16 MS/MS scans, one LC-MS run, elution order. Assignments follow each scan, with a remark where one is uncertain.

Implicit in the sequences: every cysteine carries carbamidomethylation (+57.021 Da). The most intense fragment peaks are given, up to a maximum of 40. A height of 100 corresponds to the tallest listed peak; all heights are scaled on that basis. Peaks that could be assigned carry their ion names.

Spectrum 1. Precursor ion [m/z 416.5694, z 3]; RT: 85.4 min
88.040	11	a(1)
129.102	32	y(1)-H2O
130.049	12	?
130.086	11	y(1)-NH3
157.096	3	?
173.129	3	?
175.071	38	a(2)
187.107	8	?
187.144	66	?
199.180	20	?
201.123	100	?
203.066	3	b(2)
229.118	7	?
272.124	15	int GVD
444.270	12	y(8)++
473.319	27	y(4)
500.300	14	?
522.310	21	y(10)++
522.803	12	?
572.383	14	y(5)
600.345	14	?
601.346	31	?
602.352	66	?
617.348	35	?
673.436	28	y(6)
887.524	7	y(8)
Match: DSGVDVTVGLRK isolated at M+2 [90%]

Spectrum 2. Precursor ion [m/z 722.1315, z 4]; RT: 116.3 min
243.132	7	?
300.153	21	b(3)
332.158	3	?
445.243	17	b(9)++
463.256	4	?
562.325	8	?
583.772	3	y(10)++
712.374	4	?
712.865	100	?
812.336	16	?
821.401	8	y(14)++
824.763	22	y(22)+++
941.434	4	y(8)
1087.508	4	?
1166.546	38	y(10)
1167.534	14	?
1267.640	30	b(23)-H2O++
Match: ADLIGPGKHQLIPLHQPQTDTYQSAR isolated at M+1 [60%]

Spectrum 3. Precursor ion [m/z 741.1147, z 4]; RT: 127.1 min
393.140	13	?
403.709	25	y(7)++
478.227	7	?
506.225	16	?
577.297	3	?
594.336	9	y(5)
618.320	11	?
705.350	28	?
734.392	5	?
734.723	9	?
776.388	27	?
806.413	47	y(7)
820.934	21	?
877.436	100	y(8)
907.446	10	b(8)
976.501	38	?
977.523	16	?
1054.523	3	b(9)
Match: ILHEDLDAFMSKPQSNAGQAPDGYAKR isolated at M+2 [55%]

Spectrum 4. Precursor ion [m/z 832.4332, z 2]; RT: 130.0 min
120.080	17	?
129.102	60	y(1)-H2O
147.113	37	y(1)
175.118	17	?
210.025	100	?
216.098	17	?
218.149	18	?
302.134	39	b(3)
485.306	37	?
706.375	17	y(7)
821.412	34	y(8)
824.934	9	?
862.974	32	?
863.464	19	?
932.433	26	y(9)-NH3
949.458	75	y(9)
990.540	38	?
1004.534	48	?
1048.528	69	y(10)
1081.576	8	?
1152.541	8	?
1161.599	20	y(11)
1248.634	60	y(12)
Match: VDSLSLVQDSSGSLQK isolated at M+1 [99%]

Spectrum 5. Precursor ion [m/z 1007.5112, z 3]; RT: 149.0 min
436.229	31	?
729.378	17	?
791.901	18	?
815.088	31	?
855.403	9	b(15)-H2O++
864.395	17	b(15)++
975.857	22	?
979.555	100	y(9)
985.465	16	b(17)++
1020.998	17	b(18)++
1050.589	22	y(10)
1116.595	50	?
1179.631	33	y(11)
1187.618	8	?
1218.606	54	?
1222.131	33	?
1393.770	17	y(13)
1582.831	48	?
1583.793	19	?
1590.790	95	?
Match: KNQDICHQSTVDSLTIEAPEVIGLHSK isolated at M+1 [60%]

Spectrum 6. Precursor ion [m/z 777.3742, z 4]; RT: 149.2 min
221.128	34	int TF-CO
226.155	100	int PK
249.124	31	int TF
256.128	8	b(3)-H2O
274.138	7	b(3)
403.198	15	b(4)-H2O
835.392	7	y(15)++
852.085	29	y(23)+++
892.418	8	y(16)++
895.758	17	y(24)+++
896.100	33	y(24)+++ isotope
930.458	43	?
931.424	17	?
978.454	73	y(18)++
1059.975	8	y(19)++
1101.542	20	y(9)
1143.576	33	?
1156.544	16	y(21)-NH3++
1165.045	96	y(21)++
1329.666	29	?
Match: TATFMPKPLYGDNGSGMHVHMSIWKDGK isolated at M+1 [65%]; else TATFMPKPLYGDNGSGMHVHMSLWKDGK isolated at M+1 [25%]
These differ only by I and L, which have the same mass.

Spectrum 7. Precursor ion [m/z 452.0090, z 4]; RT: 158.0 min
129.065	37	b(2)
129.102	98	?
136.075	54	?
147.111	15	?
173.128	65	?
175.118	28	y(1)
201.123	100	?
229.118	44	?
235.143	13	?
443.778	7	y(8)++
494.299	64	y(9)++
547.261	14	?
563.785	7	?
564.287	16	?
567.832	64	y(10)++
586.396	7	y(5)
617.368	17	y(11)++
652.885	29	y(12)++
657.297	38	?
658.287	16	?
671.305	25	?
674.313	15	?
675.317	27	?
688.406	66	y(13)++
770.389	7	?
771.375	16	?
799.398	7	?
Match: GAADIAAVFTGDKGLIKR isolated at M+2 [99%]

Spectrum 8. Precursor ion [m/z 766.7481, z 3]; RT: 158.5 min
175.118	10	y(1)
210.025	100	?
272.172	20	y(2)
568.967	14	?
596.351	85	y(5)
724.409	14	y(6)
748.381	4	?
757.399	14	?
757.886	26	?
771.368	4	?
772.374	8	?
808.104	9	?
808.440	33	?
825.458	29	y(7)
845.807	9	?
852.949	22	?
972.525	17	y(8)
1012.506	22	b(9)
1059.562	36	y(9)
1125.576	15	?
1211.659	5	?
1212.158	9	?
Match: AKAEQQNIELISFTQPQVPR isolated at M+1 [90%]

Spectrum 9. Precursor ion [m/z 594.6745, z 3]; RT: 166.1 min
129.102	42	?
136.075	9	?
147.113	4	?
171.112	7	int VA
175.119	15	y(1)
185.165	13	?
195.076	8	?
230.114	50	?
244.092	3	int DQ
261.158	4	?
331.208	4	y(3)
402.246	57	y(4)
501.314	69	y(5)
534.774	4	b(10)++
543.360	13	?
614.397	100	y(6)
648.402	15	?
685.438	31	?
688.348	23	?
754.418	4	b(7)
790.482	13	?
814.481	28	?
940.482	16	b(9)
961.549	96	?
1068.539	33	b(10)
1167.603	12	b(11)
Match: GGQLRLEADQVLVAVGR isolated at M+1 [99%]

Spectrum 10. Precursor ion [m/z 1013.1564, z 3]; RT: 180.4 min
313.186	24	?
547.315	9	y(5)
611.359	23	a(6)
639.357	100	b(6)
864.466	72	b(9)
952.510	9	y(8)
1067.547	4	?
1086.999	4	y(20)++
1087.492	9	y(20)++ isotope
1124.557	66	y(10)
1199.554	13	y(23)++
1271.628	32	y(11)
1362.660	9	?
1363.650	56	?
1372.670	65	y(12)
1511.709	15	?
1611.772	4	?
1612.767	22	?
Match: RQAPSVPGAPGSEDESVTFGDYELSLATR isolated at M+1 [90%]

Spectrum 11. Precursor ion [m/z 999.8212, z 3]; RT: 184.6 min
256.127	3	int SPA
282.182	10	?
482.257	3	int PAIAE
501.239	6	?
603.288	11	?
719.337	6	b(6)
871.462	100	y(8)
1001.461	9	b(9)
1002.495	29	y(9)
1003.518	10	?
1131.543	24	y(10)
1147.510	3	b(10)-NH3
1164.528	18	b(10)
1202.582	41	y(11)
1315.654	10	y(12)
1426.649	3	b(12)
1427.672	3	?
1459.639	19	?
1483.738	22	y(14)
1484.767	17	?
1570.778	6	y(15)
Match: QLADQYPNAYYVSPAIAEMPAQSDVVR isolated at M+1 [90%]

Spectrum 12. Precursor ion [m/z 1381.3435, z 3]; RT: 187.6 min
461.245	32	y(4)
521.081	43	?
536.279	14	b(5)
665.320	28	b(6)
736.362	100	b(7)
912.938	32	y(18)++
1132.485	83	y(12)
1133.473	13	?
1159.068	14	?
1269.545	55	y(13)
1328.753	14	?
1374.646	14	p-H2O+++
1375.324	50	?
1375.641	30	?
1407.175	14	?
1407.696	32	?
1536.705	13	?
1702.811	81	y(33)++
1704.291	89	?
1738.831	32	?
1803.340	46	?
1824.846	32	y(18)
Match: HDLAVEAPHVLYVDESGSPEGLPVVFIHGGPGAGCDAQSR isolated at M+2 [60%]

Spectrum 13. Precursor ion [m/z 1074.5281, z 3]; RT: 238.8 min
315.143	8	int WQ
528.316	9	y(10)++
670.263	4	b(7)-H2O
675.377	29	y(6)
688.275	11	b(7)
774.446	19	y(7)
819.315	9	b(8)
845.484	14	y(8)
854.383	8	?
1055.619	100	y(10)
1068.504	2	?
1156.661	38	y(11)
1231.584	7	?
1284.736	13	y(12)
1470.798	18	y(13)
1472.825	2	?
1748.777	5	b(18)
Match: SESDPTAMSGPAGNISFVWQTPLAVSATQIR isolated at M+3 [50%]; else SESDPTAMSGPAGN(+0.98)ISFVWQTPLAVSATQIR isolated at M+2 [40%]
The 1 Da shift has two readings: isotope or deamidation.

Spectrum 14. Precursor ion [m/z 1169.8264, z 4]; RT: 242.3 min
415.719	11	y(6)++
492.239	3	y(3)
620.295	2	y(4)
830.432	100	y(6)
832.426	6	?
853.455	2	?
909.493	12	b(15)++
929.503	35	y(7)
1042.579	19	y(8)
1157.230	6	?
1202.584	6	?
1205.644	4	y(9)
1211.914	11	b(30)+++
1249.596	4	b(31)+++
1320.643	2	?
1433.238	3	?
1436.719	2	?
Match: IIKNNQIVDETWHLLPKETSFDELTN(+0.98)CDDYIVPLQMWR isolated at M+1 [20%]; else IIKNN(+0.98)QIVDETWHLLPKETSFDELTNCDDYIVPLQMWR isolated at M+1 [15%]; else IIKN(+0.98)NQIVDETWHLLPKETSFDELTNCDDYIVPLQMWR isolated at M+1 [15%]; else IIKNNQIVDETWHLLPKETSFDELTNCDDYIVPLQMWR isolated at M+2 [10%]
The 1 Da shift has two readings: isotope or deamidation.

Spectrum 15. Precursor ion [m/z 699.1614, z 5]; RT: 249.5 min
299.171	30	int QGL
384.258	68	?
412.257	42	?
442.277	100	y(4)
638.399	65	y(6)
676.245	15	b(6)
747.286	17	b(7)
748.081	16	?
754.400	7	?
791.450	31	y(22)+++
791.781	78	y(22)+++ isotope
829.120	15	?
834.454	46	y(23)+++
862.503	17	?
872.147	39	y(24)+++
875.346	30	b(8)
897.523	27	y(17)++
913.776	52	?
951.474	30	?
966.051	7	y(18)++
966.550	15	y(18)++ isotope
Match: ACHGSYAQLELEAQHAALAFLRDQGLPVPAVR isolated at M+3 [60%]; else ACHGSYAQLELEAQ(+0.98)HAALAFLRDQGLPVPAVR isolated at M+2 [20%]; else ACHGSYAQLELEAQHAALAFLRDQ(+0.98)GLPVPAVR isolated at M+2 [5%]
The 1 Da shift has two readings: isotope or deamidation.

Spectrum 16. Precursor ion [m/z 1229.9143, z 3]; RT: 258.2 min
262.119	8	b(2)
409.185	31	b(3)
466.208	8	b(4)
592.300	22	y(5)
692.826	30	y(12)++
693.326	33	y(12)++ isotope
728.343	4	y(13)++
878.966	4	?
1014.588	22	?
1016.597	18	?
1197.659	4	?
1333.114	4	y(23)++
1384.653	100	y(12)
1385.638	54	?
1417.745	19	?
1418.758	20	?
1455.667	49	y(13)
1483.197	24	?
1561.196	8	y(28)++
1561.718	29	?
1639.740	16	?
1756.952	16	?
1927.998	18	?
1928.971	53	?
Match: NFFGVSAAQVSQDLTEYEMIAPGNFVYDSDSKR isolated at M+2 [80%]; else NFFGVSAAQ(+0.98)VSQDLTEYEMIAPGNFVYDSDSKR isolated at M+1 [5%]
The 1 Da shift has two readings: isotope or deamidation.

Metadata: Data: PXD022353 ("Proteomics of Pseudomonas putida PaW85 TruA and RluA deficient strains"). Taxon: Pseudomonas putida KT2440. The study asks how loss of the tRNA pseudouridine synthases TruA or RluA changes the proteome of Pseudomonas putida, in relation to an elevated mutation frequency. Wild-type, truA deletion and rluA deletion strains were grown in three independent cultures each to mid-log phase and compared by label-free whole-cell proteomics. Recorded for this sample: strain: PaW85 (KT2440 isogenic); material: whole cells; genotype: truA deletion; medium: M9 glucose + casamino acids; time: mid-log phase. Digested with trypsin. Which instrument? LTQ Orbitrap XL.